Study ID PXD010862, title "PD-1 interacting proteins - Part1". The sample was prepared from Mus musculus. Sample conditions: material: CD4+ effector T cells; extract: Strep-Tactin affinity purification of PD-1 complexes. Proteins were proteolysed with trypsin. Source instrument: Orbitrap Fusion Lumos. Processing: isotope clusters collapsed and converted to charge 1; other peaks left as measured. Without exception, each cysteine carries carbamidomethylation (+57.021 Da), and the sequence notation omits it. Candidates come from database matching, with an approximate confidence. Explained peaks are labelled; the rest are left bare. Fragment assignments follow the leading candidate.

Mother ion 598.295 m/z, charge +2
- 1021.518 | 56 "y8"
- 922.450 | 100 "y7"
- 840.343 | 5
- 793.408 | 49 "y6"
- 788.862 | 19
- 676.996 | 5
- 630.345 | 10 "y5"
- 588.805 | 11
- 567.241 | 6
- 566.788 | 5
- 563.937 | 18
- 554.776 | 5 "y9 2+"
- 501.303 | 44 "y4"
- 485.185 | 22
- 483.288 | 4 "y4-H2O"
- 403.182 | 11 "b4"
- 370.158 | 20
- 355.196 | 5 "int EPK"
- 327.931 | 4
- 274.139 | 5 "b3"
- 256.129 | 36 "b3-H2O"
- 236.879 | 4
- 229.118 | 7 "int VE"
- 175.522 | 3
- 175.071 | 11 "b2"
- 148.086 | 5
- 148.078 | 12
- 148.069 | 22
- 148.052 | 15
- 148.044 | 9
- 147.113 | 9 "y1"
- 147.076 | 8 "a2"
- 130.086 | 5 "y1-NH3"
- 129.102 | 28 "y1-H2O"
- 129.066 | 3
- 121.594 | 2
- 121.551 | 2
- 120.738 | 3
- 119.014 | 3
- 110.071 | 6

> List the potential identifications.
SSVEYEPKEK (confidence 0.99)

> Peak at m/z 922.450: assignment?
m/z 922.450 is due to y7, that is, the last 7 residues (EYEPKEK), charge 1+.

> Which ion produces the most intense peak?
Peak m/z 922.450 -> y7: the last 7 residues (EYEPKEK), charge 1+.

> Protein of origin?
Propionyl-CoA carboxylase alpha chain, mitochondrial (Pcca, Q91ZA3), residues 48 to 57.